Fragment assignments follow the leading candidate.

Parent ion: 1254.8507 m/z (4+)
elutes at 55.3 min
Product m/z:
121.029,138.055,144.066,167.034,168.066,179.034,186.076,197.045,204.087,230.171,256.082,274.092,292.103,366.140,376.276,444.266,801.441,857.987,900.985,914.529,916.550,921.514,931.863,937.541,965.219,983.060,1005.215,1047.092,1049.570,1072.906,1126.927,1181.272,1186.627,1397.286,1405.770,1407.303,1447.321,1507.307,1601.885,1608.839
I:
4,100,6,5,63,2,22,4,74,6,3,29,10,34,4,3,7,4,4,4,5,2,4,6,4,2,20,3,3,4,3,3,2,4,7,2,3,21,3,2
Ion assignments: no ion series assigned
Leading candidate: unidentified
Precursor neutral mass: 5015.374 Da

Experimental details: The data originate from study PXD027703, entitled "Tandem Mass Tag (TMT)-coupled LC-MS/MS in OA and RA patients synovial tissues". Organism of origin: Homo sapiens. Recorded for this sample: run type: fraction series; material: synovial tissue; mixed groups: rheumatoid arthritis pools and osteoarthritis pools; extract: high pH reversed-phase peptide fraction. Cleaved with trypsin. Acquisition details: instrument Q Exactive, fragmentation HCD.